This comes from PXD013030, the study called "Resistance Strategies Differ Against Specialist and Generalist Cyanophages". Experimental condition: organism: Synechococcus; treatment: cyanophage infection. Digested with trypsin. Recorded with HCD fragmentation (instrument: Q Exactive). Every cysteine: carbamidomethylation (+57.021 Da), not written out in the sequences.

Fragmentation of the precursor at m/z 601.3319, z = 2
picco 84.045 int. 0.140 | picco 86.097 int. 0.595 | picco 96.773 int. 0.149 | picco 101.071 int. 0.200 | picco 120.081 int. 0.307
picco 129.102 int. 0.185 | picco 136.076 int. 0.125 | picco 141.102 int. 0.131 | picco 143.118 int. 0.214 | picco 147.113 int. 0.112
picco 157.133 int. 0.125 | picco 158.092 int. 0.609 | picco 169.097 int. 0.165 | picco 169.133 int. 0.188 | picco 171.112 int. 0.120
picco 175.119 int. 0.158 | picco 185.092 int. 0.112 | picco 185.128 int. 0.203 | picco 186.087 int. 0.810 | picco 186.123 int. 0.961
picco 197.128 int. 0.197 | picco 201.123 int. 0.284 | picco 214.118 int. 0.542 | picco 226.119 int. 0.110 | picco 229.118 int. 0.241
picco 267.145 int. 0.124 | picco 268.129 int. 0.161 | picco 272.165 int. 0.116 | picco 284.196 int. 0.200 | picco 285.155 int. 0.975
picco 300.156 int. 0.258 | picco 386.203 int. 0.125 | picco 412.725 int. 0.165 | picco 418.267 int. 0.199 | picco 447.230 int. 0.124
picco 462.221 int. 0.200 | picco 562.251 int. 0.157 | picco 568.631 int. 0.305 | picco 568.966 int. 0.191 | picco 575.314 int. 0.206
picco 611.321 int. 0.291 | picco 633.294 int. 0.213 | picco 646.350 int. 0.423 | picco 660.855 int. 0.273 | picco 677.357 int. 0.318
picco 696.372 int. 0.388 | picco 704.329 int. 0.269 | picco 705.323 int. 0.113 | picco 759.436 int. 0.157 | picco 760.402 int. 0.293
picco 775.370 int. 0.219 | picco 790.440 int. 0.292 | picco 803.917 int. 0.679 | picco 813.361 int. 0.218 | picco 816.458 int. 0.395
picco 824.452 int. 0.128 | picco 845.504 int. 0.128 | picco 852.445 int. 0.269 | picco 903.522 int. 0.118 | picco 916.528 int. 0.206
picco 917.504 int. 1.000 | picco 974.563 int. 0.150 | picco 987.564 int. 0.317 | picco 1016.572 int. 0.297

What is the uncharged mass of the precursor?
Computed: 1200.649 Da. Method: (m/z − 1.00728) × 2.

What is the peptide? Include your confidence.
  NAVTGIALGGSNK: 99%

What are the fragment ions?
86.097 [Imm-L/I], 129.102 [y1-H2O], 147.113 [y1], 158.092 [a2], 186.087 [b2], 267.145 [b3-H2O], 268.129 [b3-NH3], 285.155 [b3], 386.203 [b4], 575.314 [y6], 646.350 [y7], 759.436 [y8], 816.458 [y9], 917.504 [y10], 1016.572 [y11]

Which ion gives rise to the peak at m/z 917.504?
m/z 917.504 corresponds to y10, i.e. the last 10 residues (TGIALGGSNK), charge 1+.

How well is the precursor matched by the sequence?
Referenced to the computed m/z of 601.3304, the error is +2.5 ppm.

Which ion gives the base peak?
m/z 917.504 is y10: the last 10 residues (TGIALGGSNK), charge 1+.

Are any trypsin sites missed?
Count: 0.